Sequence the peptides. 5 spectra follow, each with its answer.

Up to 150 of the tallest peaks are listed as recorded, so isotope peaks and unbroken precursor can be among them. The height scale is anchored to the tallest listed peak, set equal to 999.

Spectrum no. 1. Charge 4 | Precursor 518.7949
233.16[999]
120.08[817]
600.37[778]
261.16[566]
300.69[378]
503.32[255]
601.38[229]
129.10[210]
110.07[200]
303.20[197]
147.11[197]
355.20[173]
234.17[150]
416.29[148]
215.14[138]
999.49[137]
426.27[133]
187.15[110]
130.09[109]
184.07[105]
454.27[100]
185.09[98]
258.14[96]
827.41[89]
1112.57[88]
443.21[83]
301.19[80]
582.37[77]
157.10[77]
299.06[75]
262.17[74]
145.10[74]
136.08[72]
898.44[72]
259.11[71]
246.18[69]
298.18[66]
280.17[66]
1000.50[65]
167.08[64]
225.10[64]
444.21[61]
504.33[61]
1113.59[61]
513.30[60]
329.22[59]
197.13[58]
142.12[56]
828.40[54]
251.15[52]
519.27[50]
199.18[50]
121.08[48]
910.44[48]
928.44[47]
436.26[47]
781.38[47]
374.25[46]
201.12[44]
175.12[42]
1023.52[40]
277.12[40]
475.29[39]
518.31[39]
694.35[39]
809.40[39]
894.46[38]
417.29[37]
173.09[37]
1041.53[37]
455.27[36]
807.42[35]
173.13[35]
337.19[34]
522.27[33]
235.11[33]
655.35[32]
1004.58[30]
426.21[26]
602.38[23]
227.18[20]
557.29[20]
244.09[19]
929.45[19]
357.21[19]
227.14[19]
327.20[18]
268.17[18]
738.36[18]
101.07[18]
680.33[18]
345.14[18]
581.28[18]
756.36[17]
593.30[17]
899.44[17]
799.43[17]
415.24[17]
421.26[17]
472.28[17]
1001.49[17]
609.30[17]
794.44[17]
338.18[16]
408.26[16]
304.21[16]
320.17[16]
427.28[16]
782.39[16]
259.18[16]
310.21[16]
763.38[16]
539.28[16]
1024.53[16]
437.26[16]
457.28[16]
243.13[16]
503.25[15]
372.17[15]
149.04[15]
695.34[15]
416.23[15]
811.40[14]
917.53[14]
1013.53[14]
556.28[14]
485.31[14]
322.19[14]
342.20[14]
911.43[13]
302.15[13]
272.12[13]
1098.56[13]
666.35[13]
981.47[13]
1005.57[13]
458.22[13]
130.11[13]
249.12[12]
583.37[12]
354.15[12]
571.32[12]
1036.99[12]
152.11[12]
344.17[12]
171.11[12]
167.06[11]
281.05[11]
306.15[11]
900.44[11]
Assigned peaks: imm. H 110.07, imm. F 120.08, imm. F isotope 121.08, y1-H2O 129.10, y1-NH3 130.09, y1-H2O isotope 130.11, internal TA-CO 145.10, y1 147.11, y3 2+ 152.11, internal GV 157.10, internal PS-H2O 167.08, internal AV 171.11, internal TA 173.09, internal SL-CO 173.13, internal PS 185.09, internal IT-CO 187.15, internal VP 197.13, internal II-CO 199.18, internal SL 201.12, internal IT 215.14, internal HS 225.10, internal II 227.18, a2 233.16, a2 isotope 234.17, internal SF 235.11, internal AGD 244.09, y2 246.18, internal IH 251.15, internal SLG 258.14, b2 261.16, b2 isotope 262.17, internal AVP 268.17, internal GDV 272.12, internal PSL-H2O 280.17, internal PSL 298.18, y6 2+ 300.69, y6 2+ isotope 301.19, y3 303.20, y3 isotope 304.21, internal SFA 306.15, internal IHS-H2O 320.17, internal IHS 338.18, internal TAGD 345.14, internal AVPS 355.20, internal SLGV 357.21, b3 374.25, internal FAVP 415.24, y4 416.29, y4 isotope 417.29, internal VIHS 437.26, internal HSFA 443.21, internal PSLGV 454.27, internal PSLGV isotope 455.27, b4-H2O 457.28, b4 475.29, y5-H2O 485.31, y5 503.32, y5 isotope 504.33, y11 2+ 571.32, y6-H2O 582.37, y6-H2O isotope 583.37, y6 600.37, y6 isotope 601.38, y6 2nd isotope 602.38, y10 1004.58
Ranking: {"FIITAGDVIHSFAVPSLGVK at M+1": "high, 99%"}

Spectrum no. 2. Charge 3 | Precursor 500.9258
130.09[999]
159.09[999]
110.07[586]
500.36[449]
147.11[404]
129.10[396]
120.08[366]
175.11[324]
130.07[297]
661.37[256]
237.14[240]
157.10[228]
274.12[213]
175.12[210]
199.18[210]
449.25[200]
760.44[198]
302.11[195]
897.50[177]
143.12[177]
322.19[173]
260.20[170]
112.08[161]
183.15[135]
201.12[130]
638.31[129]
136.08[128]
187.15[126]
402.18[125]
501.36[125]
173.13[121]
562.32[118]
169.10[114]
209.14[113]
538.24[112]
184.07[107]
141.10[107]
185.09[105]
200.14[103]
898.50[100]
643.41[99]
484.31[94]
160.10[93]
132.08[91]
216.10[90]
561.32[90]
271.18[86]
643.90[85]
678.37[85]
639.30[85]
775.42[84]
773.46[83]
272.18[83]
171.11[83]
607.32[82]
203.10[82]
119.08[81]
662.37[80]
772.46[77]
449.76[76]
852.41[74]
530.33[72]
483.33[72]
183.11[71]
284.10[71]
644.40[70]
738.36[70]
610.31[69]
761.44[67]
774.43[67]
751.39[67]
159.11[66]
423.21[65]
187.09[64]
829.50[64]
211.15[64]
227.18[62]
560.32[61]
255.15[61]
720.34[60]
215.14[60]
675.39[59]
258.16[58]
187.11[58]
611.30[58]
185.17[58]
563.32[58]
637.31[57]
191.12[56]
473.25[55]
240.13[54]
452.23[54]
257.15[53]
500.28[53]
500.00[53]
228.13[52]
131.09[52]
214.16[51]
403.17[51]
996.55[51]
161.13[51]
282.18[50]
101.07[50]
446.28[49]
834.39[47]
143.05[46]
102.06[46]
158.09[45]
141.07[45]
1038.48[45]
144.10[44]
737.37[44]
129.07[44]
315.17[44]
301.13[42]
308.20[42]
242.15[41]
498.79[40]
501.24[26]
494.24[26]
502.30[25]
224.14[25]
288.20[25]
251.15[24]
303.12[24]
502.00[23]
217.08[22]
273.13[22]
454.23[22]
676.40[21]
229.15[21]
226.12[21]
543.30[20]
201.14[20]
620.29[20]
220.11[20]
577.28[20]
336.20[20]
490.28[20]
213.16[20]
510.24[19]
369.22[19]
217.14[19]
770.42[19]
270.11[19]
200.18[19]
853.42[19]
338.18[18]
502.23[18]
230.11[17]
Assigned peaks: imm. H 110.07, y1-H2O 129.10, y1-NH3 130.09, y1-NH3 isotope 131.09, y1 147.11, imm. W 159.09, imm. W isotope 160.10, a2 175.11, b2-H2O 185.09, b2 203.10, y2 260.20, internal VTN 315.17, internal VHV 336.20, internal HVT 338.18, internal TNW 402.18, internal WVH 423.21, y3 446.28, y7 2+ 449.25, y7 2+ isotope 449.76, internal HVTN 452.23, y8 2+ 498.79, internal TDWV 502.23, internal DWVH 538.24, y4 560.32, y4 isotope 561.32, y5 661.37, y5 isotope 662.37, y6 760.44, y6 isotope 761.44, y7 897.50, y7 isotope 898.50
Ranking: {"TTDWVHVTNWIK at M+1": "high, 99%"}

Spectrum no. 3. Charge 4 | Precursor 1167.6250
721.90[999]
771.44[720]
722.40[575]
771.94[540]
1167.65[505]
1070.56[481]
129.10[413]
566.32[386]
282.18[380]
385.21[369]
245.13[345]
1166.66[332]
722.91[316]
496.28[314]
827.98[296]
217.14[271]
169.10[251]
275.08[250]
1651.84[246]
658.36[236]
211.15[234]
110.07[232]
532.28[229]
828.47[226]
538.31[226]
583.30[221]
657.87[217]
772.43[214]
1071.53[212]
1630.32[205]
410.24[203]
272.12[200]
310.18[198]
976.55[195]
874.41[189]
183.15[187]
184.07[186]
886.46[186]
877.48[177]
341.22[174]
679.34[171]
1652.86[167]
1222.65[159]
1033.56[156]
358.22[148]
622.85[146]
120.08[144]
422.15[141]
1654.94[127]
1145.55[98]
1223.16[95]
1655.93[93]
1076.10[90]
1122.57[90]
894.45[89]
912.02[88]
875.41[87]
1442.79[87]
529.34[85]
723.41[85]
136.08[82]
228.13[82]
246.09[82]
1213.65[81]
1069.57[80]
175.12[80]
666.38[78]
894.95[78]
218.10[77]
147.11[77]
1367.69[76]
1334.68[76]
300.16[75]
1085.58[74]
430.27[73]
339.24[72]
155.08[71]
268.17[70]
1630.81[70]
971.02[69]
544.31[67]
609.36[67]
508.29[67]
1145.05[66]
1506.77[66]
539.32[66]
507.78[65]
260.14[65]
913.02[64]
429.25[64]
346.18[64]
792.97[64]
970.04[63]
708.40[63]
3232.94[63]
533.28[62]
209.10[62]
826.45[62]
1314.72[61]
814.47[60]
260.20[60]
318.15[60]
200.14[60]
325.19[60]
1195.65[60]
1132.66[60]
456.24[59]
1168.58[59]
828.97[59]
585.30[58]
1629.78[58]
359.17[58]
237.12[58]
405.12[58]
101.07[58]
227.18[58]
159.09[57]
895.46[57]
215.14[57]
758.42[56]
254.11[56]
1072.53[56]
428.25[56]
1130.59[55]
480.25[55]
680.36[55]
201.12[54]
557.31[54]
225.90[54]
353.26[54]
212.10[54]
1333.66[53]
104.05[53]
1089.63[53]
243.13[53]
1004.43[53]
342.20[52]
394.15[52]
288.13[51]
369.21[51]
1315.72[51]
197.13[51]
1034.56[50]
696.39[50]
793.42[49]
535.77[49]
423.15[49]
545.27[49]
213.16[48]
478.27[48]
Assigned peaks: imm. Q 101.07, imm. M 104.05, imm. H 110.07, y1-H2O 129.10, imm. Y 136.08, y1 147.11, a2 217.14, b2 245.13, internal PLA 282.18, y2 310.18, internal PLK 339.24, internal QVL 341.22, internal DLL 342.20, b3 358.22, internal PLAQ 410.24, b4 429.25, internal PALVD 496.28, b9-H2O 2+ 508.29, y8 2+ 535.77, a5 538.31, a5 isotope 539.32, b10-NH3 2+ 557.31, b5 566.32, y4 583.30, b12 2+ 657.87, b13 2+ 721.90, b13 2+ isotope 722.40, b13 2+ 2nd isotope 722.91, b13 2+ 3rd isotope 723.41, b14 2+ 771.44, b14 2+ isotope 771.94, b15 2+ 827.98, y6 874.41, y6 isotope 875.41, b17 2+ 912.02, b9 1033.56, b9 isotope 1034.56, b10 1130.59, y18 2+ 1145.05, y18 2+ isotope 1145.55, b12 1314.72, b12 isotope 1315.72, b13 1442.79, b39 3+ 1506.77, b15 1654.94, b15 isotope 1655.93
Ranking: {"MILAHPDRVPLAQVLPALVDLLPLKEDYEENTPVYQC[+57.0215]IYK at M+3": "fairly high, 85%"}

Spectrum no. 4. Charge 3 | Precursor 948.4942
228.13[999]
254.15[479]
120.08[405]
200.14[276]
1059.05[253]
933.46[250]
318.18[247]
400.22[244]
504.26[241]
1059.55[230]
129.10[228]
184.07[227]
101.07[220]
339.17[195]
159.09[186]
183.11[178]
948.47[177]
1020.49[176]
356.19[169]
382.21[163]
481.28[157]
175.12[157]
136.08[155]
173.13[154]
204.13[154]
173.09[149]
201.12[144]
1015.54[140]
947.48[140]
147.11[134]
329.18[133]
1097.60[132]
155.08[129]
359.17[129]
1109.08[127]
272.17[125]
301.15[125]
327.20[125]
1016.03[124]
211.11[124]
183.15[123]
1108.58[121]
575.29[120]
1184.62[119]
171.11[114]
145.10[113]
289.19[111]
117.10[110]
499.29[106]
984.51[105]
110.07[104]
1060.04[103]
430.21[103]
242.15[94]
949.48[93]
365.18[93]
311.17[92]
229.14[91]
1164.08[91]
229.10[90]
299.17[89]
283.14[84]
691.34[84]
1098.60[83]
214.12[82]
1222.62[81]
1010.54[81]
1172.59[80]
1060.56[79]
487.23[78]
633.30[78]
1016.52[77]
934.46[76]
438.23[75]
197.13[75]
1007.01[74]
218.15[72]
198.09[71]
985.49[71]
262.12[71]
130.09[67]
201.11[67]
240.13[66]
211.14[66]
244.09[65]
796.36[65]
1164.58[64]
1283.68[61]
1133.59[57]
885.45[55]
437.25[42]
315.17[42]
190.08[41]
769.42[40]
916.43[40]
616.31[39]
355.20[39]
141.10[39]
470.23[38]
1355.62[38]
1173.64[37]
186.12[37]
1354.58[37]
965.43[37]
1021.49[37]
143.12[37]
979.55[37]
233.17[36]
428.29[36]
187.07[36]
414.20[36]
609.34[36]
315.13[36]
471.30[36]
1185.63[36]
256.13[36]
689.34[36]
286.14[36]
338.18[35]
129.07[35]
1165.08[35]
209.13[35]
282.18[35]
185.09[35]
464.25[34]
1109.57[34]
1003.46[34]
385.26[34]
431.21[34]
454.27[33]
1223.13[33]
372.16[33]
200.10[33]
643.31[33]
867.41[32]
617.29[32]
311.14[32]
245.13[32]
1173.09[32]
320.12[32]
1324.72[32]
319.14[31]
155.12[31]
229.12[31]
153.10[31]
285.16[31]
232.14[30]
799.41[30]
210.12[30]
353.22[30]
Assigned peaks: imm. Q 101.07, imm. F 120.08, y1-H2O 129.10, y1-NH3 130.09, a2 145.10, y1 147.11, b2-H2O 155.08, imm. W 159.09, b2 173.09, y2-H2O 186.12, y2 204.13, b3-H2O 254.15, internal SPT 286.14, y3-NH3 301.15, internal TVQ-H2O 311.17, internal QVS 315.17, y3 318.18, internal VQV 327.20, internal TVQ 329.18, internal QVQ 356.19, internal PFN 359.17, b4-H2O 382.21, b4 400.22, internal PFNA 430.21, internal PFNA isotope 431.21, a5 471.30, b5-H2O 481.28, y4-NH3 487.23, b5 499.29, y4 504.26, y5 575.29, b6-H2O 609.34, y6 689.34, y8-NH3 916.43, y8 933.46, y8 isotope 934.46, y9-NH3 1003.46, y18-NH3 2+ 1007.01, y18 2+ 1015.54, y9 1020.49, y9 isotope 1021.49, y19 2+ 1059.05, y19 2+ isotope 1059.55, y20 2+ 1108.58, y20 2+ isotope 1109.08, y20 2+ 2nd isotope 1109.57, y10 1133.59, y21-NH3 2+ 1164.08, y21 2+ 1172.59, y21 2+ isotope 1173.09
Ranking: {"ATVQVQVSPTSDRLQVLSPFNAWNGK at M+1": "fairly high, 85%", "ATVQVQ[+0.9840]VSPTSDRLQVLSPFNAWNGK": "very low, 10%"}
The 1 Da shift has two readings: isotope or deamidation.

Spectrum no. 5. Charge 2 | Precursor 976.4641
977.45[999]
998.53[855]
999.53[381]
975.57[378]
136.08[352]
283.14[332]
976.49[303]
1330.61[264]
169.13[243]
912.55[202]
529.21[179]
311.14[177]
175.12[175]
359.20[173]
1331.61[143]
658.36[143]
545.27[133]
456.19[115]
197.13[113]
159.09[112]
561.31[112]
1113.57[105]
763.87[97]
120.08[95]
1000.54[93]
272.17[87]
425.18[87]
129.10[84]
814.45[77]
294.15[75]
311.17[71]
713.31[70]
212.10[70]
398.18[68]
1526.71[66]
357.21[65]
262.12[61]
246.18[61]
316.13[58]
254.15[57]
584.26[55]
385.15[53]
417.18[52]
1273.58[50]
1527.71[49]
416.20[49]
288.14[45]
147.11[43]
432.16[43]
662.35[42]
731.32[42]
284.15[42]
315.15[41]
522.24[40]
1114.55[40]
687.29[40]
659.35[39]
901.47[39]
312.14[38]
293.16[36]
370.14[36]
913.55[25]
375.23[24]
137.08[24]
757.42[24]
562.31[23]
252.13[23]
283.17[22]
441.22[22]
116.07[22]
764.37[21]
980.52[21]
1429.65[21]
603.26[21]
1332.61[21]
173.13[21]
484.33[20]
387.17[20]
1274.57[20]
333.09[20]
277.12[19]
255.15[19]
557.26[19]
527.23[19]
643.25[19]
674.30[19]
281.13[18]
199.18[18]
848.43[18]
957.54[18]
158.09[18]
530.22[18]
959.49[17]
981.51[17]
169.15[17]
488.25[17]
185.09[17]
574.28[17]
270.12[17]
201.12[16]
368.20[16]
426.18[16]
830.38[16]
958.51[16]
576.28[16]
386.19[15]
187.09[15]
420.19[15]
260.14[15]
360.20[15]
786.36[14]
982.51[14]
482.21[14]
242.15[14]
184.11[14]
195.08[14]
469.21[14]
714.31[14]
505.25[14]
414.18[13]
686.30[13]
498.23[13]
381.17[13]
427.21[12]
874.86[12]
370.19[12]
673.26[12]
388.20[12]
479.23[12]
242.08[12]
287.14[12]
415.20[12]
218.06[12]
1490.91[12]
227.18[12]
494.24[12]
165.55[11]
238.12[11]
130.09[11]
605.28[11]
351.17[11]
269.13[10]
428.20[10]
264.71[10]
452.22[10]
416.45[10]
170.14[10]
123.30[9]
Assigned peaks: imm. F 120.08, imm. Y 136.08, imm. Y isotope 137.08, y1-NH3 158.09, internal PV-CO 169.13, internal PV-CO isotope 170.14, y1 175.12, internal NP-CO 184.11, internal PS 185.09, internal PV 197.13, internal NP 212.10, internal GC[+57.0215] 218.06, internal PVG 254.15, y2-NH3 255.15, internal FN 262.12, y2 272.17, a2 283.14, a2 isotope 284.15, b2 311.14, internal NPV 311.17, b2 isotope 312.14, internal GC[+57.0215]D 333.09, internal SGVL 357.21, y3 359.20, internal NPVG 368.20, internal PVGC[+57.0215] 414.18, b3 425.18, b3 isotope 426.18, internal VGC[+57.0215]D 432.16, y4 488.25, a4 494.24, b4 522.24, internal PVGC[+57.0215]D 529.21, internal PVGC[+57.0215]D isotope 530.22, y5 545.27, y6 658.36, y6 isotope 659.35, y7 757.42, y15 2+ 763.87, y15 2+ isotope 764.37, y8 814.45, y9 901.47, y10-H2O 980.52, y10-H2O isotope 981.51, y10 998.53, y10 isotope 999.53, y10 2nd isotope 1000.54, y11 1113.57, y12 1273.58, y12 isotope 1274.57, y13 1330.61, y13 isotope 1331.61, y13 2nd isotope 1332.61, y14 1429.65, y15 1526.71, y15 isotope 1527.71
Ranking: {"YFNPVGC[+57.0215]DPSGVLGESPR at M+1": "high, 99%"}

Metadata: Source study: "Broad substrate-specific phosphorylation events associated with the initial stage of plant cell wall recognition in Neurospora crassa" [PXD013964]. The material is from Neurospora crassa. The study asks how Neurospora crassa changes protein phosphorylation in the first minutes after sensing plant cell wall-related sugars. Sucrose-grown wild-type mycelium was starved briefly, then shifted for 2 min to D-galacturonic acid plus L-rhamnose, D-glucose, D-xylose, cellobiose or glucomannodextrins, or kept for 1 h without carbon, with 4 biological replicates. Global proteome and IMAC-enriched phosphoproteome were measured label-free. Mycelia lysed, reduced, alkylated, trypsin digested, C18 desalted; 200 µg peptides enriched for phosphopeptides by Fe3+-NTA IMAC; label-free LC-MS/MS on Q Exactive (HF) for global and phospho-proteome. Experimental condition: strain: FGSC 2489; genotype: wild type; medium: Vogel's salts, pre-grown on 2% sucrose; treatment: D-xylose; dose: 2 mM; time: 2 minute. The peptides result from digestion with trypsin.